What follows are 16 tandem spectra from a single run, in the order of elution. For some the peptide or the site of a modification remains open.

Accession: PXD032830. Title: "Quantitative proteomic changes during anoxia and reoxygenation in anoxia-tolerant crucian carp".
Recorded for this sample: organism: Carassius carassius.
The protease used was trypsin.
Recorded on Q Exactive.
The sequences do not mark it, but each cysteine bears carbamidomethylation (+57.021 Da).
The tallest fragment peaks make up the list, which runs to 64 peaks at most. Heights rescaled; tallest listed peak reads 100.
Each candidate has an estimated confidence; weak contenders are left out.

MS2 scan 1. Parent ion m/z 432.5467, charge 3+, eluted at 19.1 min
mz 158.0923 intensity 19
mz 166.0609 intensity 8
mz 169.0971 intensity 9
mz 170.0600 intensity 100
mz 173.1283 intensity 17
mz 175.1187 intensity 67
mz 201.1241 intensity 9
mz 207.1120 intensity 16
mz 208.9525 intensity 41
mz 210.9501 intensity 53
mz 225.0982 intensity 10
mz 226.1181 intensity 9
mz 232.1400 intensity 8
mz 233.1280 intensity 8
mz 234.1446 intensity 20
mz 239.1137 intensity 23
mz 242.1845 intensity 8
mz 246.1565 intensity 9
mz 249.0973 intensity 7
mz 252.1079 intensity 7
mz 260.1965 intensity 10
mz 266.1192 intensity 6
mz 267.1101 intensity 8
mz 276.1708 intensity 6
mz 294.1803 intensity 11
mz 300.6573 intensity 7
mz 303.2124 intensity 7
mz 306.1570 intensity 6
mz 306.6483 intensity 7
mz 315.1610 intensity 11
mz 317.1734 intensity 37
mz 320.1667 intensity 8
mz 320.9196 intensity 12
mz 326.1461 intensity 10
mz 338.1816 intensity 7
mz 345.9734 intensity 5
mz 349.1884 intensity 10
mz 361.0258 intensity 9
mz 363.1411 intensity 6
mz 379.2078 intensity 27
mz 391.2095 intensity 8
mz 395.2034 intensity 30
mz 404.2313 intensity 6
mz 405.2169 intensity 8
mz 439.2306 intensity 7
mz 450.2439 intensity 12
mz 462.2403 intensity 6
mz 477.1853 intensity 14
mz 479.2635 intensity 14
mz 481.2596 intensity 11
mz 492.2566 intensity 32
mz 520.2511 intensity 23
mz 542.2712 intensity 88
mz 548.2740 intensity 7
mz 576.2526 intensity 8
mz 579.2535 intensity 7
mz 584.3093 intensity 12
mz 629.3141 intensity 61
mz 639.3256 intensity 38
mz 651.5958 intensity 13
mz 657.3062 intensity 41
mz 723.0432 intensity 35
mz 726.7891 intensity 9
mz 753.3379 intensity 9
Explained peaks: 379.2078 -> y3 | 542.2712 -> y4 | 639.3256 -> y5 | 320.1667 -> y5²⁺ | 391.2095 -> b3 | 520.2511 -> b4 | 657.3062 -> b5 | 207.1120 -> a2 | 492.2566 -> a4 | 629.3141 -> a5
Leading candidate: SFREHPYGRF - 80%

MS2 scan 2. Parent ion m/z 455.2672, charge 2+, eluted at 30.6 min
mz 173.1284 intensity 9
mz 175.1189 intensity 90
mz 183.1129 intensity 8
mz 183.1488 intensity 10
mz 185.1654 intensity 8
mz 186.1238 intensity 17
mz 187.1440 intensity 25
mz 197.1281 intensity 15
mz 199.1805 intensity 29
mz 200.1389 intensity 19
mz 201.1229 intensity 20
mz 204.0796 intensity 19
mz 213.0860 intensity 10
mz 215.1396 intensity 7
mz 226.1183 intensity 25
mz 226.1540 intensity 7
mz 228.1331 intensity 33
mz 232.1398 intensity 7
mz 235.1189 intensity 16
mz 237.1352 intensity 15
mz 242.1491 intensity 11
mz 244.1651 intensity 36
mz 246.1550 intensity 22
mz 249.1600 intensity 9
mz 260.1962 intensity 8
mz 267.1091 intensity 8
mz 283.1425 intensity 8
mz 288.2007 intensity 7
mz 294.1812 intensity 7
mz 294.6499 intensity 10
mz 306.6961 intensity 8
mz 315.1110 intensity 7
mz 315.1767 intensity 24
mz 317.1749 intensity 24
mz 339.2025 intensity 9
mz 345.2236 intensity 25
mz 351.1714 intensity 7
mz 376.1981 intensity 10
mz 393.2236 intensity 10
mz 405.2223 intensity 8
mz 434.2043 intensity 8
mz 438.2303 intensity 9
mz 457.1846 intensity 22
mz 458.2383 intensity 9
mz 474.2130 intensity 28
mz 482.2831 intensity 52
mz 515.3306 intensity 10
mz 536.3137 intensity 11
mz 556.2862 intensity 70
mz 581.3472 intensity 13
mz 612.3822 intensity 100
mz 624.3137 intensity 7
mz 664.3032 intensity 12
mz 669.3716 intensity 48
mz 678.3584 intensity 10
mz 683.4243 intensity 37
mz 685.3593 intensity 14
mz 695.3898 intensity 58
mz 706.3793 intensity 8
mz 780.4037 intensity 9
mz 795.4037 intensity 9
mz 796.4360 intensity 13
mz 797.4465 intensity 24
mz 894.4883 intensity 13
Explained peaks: 175.1189 -> y1 | 232.1398 -> y2 | 345.2236 -> y3 | 482.2831 -> y4 | 796.4360 -> y7 | 228.1331 -> b2 | 200.1389 -> a2
Leading candidate: INISHIGR - 40%; else LNLSHLGR - 40%
These differ only by I and L, which have the same mass.

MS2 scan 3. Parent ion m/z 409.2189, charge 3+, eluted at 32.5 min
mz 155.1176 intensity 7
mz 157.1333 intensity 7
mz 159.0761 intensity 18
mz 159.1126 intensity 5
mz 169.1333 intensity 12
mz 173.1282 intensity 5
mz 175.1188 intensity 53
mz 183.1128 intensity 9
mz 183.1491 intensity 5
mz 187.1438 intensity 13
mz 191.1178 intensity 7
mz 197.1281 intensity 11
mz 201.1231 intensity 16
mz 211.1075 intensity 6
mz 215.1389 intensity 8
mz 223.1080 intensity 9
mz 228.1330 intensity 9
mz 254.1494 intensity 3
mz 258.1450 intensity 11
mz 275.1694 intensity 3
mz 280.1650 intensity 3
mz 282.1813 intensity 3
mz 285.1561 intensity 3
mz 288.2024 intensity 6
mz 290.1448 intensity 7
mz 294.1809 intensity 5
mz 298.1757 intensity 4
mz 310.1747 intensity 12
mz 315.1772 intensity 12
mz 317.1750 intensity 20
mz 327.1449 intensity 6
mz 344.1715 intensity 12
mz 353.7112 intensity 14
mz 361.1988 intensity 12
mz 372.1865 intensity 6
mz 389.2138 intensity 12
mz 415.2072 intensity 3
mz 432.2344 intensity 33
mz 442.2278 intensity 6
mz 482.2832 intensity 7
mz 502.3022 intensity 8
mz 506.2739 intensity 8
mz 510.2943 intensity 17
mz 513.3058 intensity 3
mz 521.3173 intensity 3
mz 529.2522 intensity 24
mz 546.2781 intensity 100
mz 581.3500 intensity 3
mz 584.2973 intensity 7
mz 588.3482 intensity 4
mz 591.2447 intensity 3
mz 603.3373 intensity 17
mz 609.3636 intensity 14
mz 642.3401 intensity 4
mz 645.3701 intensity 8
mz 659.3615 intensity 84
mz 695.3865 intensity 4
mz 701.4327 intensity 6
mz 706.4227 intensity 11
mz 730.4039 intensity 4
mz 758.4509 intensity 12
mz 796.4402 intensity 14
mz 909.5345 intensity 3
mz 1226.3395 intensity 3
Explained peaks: nothing assigned
Leading candidate: unknown

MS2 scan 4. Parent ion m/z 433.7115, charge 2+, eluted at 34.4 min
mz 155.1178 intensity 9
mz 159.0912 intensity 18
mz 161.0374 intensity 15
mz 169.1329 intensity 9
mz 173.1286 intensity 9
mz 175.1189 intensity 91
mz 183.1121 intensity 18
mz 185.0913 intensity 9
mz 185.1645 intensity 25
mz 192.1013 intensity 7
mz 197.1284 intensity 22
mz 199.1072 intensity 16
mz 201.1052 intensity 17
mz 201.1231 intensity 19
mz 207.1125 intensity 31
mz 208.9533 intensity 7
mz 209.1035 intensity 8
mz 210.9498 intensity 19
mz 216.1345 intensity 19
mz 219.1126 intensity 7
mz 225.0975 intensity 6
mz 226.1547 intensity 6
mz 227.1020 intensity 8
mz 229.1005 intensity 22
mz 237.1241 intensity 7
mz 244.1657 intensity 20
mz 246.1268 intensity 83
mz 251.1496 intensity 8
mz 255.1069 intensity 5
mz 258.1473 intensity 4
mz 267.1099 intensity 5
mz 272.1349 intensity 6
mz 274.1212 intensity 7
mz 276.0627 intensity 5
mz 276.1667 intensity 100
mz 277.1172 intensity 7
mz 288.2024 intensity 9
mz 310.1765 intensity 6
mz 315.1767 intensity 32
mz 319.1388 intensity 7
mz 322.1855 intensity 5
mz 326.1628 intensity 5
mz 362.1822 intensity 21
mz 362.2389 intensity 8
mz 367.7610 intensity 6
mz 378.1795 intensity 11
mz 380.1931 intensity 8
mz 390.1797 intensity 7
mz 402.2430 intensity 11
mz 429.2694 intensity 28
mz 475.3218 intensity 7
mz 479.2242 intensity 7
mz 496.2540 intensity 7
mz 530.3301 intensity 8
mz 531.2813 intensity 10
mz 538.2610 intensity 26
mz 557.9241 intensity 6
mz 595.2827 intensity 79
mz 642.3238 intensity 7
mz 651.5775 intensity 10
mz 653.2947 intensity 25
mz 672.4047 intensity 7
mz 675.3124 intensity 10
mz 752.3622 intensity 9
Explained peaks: nothing assigned
Leading candidate: no confident match

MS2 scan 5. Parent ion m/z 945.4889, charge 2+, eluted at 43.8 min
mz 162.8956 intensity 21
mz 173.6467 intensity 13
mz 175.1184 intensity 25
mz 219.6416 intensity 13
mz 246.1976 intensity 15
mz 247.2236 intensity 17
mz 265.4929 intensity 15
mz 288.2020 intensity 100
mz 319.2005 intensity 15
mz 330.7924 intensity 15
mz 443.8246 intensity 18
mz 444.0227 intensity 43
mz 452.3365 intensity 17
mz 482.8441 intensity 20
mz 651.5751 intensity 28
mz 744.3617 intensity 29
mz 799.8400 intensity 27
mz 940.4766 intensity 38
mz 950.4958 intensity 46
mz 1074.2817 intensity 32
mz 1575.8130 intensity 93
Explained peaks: 175.1184 -> y1 | 288.2020 -> y2 | 950.4958 -> y7 | 1575.8130 -> y13 | 940.4766 -> b9
Leading candidate: GKEPSRLGDIYQEELR - 90%
Mass error: -0.6 ppm

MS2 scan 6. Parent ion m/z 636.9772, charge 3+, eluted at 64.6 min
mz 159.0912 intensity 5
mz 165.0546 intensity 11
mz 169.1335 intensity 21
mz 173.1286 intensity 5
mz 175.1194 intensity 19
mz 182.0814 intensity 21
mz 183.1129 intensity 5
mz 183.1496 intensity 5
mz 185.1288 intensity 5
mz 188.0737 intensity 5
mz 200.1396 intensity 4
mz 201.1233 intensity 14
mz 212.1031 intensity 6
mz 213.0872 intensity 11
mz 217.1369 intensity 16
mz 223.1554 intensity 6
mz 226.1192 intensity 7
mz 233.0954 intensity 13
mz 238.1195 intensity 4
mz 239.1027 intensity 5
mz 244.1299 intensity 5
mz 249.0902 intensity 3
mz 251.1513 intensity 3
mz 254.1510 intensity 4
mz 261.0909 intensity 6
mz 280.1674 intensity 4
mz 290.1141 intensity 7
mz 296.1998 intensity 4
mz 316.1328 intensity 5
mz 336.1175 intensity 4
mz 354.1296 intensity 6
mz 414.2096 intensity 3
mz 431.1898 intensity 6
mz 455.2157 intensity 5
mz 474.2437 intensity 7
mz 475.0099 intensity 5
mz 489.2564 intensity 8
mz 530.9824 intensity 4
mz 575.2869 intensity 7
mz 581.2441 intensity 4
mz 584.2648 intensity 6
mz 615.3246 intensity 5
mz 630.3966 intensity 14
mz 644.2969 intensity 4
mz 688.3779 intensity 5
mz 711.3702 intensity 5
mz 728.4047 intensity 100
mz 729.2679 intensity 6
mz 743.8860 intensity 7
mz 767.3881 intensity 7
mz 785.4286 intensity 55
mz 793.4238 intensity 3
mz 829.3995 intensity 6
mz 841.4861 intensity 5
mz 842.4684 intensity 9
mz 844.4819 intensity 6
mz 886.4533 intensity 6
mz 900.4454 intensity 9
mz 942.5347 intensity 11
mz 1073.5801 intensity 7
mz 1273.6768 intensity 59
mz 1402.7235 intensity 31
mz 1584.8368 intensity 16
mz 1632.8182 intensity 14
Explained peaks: 175.1194 -> y1 | 630.3966 -> y6 | 842.4684 -> y8 | 1273.6768 -> y12 | 1402.7235 -> y13 | 261.0909 -> b2 | 728.4047 -> y7-NH3 | 1584.8368 -> y15-CH4SO | 233.0954 -> a2
Leading candidate: MEVM[Oxidation]ETSSRPDLTGALR - 55%; else M[Oxidation]EVMETSSRPDLTGALR - 30%
The peaks do not settle the modification site.

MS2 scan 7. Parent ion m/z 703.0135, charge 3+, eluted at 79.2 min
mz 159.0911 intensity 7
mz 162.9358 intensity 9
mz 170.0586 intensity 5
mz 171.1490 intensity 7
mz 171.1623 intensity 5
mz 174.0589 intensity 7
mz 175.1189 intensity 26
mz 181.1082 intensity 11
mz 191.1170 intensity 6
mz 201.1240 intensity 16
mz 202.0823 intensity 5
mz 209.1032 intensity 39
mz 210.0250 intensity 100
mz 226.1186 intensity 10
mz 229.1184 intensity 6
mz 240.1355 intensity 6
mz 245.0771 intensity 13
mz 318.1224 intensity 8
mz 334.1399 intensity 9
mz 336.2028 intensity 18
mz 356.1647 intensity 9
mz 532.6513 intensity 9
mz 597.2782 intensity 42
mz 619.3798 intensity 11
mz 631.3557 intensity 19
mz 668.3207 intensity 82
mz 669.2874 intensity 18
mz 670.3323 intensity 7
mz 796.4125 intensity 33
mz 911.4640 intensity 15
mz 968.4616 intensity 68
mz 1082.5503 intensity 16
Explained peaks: 175.1189 -> y1 | 597.2782 -> y4 | 668.3207 -> y5 | 796.4125 -> y6 | 968.4616 -> y8 | 336.2028 -> b3 | 911.4640 -> b8 | 318.1224 -> y2-NH3 | 171.1490 -> a2 | 181.1082 -> int. HA-CO | 201.1240 -> int. DI-CO | 209.1032 -> int. HA | 229.1184 -> int. DI | 245.0771 -> int. ED | 334.1399 -> int. AFD
Leading candidate: VVHAFDIEDLGDKAVYCR - 90%
Mass error: -0.8 ppm

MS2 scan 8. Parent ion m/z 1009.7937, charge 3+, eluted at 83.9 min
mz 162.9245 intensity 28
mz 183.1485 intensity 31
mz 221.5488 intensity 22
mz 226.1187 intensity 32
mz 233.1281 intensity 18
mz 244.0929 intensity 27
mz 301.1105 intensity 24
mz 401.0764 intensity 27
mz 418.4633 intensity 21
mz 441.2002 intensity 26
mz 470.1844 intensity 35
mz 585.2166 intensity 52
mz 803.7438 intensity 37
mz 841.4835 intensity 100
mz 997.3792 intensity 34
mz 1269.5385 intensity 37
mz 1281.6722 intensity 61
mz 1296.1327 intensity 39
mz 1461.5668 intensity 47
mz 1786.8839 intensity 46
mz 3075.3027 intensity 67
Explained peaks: 841.4835 -> y9 | 1281.6722 -> y13 | 244.0929 -> b2 | 301.1105 -> b3 | 441.2002 -> int. PLDD | 470.1844 -> int. PQDE | 585.2166 -> int. PQDED
Leading candidate: NEGCTQPQDEDIMDIPLDDPAANKAAAK - 60%

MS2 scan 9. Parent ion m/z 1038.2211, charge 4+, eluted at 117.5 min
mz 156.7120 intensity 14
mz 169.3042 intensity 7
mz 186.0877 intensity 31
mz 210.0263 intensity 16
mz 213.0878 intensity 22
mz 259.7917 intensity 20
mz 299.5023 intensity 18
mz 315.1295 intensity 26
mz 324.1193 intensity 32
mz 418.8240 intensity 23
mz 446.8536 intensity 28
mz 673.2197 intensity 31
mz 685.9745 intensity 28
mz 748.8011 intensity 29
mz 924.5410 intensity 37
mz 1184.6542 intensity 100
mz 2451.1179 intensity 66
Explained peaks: 924.5410 -> y8 | 1184.6542 -> y10 | 186.0877 -> b2 | 315.1295 -> b3
Leading candidate: GQETEMENCETFVAEGDWKEHDIETPYGMLHVVIR - 60%

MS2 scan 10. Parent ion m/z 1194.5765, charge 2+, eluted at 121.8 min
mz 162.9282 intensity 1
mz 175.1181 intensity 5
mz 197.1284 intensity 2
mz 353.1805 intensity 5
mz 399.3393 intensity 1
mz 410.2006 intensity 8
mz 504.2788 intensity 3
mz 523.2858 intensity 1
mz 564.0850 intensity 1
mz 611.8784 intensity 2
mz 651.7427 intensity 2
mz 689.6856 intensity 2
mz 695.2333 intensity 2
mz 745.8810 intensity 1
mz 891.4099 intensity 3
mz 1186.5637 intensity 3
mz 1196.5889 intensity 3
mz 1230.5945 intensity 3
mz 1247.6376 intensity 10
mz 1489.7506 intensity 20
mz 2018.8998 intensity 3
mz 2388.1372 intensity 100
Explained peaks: 175.1181 -> y1 | 504.2788 -> y4 | 891.4099 -> y8 | 1247.6376 -> y11 | 1489.7506 -> y13 | 353.1805 -> b3 | 410.2006 -> b4 | 523.2858 -> b5 | 1230.5945 -> y11-NH3 | 197.1284 -> a2 | 2388.1372 -> p
Leading candidate: [Gln->pyro-Glu]-QIQGLTCDLESLRGSNESLER - 90%
Mass error: -0.1 ppm

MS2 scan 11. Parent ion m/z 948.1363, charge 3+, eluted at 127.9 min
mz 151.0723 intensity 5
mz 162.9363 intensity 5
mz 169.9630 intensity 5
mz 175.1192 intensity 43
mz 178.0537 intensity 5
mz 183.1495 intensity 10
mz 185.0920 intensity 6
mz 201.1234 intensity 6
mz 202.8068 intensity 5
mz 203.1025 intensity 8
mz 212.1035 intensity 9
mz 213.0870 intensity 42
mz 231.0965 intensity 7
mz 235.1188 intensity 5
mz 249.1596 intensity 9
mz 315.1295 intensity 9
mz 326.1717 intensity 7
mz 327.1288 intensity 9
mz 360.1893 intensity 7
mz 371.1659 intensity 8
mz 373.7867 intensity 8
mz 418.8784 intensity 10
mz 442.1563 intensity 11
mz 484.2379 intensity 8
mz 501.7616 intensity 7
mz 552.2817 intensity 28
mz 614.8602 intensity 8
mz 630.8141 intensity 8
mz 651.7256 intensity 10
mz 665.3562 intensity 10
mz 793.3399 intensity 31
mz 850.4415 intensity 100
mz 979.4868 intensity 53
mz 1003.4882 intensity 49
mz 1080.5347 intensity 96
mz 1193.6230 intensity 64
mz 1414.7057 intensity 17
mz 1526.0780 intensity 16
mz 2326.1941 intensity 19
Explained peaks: nothing assigned
Leading candidate: no peptide assigned

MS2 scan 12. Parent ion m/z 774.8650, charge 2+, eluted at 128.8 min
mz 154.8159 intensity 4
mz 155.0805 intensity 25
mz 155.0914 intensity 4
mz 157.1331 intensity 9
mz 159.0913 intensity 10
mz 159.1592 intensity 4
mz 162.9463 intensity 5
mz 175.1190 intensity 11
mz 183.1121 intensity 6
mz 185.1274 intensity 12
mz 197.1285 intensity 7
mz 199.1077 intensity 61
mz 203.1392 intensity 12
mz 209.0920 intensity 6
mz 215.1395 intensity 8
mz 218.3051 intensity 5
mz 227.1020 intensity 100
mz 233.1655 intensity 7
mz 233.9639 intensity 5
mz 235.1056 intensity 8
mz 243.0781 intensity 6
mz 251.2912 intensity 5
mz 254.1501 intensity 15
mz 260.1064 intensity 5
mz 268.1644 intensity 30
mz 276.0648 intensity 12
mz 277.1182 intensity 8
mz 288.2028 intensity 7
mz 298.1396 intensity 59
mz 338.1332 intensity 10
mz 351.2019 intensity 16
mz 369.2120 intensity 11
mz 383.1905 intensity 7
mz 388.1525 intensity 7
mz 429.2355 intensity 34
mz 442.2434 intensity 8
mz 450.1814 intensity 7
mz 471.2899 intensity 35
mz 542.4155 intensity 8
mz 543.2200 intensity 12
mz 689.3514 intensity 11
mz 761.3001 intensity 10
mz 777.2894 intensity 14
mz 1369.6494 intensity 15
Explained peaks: nothing assigned
Leading candidate: no confident match

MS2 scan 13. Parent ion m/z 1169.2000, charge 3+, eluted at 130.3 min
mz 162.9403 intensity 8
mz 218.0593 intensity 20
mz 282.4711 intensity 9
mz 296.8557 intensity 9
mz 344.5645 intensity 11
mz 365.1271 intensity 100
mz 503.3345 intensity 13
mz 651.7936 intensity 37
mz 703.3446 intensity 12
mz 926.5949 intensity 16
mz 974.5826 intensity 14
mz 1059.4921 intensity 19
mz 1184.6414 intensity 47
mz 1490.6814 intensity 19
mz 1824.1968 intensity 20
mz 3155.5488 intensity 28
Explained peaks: 1184.6414 -> y13 | 218.0593 -> b2 | 365.1271 -> b3
Leading candidate: CGFIDEDELAEETGDITMSHAPFGAQAALGGPAK - 60%

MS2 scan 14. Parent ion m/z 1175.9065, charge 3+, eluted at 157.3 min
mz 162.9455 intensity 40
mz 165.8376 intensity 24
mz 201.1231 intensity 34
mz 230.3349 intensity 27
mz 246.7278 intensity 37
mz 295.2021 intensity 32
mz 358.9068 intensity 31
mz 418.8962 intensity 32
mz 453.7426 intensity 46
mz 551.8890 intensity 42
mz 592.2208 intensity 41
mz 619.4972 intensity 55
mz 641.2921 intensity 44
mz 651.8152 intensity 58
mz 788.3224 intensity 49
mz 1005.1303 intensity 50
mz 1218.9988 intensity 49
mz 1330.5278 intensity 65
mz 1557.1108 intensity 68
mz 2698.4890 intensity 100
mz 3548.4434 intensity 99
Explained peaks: nothing assigned
Leading candidate: no reliable match

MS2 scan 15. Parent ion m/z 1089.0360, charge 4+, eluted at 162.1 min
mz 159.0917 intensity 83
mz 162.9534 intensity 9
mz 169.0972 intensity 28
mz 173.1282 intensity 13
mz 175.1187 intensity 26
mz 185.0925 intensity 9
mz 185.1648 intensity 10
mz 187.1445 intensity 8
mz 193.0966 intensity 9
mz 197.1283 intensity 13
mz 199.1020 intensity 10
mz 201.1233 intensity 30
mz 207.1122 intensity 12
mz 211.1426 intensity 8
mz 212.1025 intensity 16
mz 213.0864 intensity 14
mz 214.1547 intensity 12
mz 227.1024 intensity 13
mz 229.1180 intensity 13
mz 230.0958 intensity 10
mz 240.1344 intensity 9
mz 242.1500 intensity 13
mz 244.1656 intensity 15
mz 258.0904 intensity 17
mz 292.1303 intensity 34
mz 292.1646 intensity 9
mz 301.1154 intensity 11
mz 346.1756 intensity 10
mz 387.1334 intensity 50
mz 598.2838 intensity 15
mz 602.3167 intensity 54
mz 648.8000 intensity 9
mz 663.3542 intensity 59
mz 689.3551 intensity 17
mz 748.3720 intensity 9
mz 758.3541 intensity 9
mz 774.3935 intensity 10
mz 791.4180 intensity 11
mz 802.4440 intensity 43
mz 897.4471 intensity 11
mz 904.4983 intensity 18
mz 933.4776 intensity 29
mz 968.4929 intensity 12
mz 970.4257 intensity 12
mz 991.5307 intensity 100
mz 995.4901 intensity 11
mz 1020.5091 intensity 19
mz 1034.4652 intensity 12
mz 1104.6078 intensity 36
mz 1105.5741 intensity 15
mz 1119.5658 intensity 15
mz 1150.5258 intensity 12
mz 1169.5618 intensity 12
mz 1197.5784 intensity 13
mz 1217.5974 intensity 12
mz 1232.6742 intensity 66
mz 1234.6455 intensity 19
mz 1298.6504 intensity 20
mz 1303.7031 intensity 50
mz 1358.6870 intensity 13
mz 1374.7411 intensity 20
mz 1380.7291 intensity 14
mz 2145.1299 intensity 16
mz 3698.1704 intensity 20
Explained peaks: 244.1656 -> y2 | 663.3542 -> y7 | 791.4180 -> y8 | 904.4983 -> y9 | 991.5307 -> y10 | 1104.6078 -> y11 | 1232.6742 -> y13 | 1303.7031 -> y14 | 1374.7411 -> y15 | 201.1233 -> b2 | 970.4257 -> b16²⁺ | 774.3935 -> y8-NH3 | 173.1282 -> a2 | 242.1500 -> int. GAL | 387.1334 -> int. PCE | 159.0917 -> imm(W)
Leading candidate: LSPCEWSQPETEPNHFTLLYSLWYAAGALSLQGAGPHPK - 90%
Mass error: +3.4 ppm

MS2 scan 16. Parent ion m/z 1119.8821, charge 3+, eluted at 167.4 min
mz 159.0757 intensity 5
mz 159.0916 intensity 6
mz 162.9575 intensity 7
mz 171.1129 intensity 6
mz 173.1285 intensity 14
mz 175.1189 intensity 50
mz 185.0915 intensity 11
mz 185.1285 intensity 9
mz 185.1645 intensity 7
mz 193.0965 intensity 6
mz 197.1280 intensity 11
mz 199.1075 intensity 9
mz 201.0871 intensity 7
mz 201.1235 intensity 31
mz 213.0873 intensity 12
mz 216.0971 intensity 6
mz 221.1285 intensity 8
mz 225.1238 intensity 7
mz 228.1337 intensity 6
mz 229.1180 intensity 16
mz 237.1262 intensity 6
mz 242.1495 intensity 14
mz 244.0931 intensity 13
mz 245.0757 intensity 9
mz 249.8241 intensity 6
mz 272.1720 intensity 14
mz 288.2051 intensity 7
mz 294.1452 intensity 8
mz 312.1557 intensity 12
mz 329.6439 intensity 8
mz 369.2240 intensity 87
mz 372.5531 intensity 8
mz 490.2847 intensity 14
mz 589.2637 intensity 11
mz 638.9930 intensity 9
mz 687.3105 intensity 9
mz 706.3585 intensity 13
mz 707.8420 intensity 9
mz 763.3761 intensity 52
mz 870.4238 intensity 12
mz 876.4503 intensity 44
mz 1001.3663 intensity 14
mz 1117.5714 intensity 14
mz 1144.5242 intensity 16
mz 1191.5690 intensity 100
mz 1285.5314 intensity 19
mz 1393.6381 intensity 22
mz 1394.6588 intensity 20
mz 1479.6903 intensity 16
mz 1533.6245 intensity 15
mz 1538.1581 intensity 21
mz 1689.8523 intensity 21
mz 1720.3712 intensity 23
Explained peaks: 175.1189 -> y1 | 288.2051 -> y2 | 490.2847 -> y4 | 706.3585 -> y6 | 763.3761 -> y7 | 876.4503 -> y8 | 1191.5690 -> y11 | 1393.6381 -> y13 | 1285.5314 -> b13 | 237.1262 -> y4-NH3²⁺ | 213.0873 -> b2-H2O | 1479.6903 -> b15-H2O | 228.1337 -> int. GVA | 242.1495 -> int. GIA
Leading candidate: ETTADMGSHQGVAVLGIALIAMGEEIGSEMALR - 90%
Mass error: -5.1 ppm